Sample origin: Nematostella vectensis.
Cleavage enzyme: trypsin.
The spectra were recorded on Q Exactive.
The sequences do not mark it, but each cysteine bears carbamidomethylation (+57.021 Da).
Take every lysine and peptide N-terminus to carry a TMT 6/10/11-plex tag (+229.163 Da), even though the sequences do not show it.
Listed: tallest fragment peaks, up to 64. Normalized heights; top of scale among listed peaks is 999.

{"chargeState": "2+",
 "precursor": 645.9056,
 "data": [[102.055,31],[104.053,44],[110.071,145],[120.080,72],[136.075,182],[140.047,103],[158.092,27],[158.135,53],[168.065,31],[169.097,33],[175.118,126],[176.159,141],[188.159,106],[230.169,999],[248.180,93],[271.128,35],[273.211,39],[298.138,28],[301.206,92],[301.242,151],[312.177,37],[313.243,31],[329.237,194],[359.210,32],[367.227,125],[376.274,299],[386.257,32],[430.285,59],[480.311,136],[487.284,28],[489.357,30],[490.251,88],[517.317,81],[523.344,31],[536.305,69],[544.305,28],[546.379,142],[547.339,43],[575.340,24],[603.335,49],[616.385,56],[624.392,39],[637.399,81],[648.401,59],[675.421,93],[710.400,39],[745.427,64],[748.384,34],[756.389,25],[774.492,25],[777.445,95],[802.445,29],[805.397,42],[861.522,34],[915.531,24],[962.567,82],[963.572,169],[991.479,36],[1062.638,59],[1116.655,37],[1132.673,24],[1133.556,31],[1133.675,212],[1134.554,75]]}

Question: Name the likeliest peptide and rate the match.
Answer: VTSVEGLK, confident, 99%

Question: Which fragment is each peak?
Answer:
* 376.274 = y1
* 489.357 = y2
* 546.379 = y3
* 675.421 = y4
* 774.492 = y5
* 861.522 = y6
* 962.567 = y7
* 329.237 = b1
* 430.285 = b2
* 517.317 = b3
* 616.385 = b4
* 745.427 = b5
* 802.445 = b6
* 915.531 = b7
* 301.242 = a1
* 102.055 = immonium E
* 230.169 = tag ion

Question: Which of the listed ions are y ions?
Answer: y1, y2, y3, y4, y5, y6 and y7.

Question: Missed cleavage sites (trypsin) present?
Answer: None.

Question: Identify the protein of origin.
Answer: CCR4-NOT transcription complex subunit 1 (NEMVEDRAFT_v1g90783, A7RRG5), residues 367 to 374.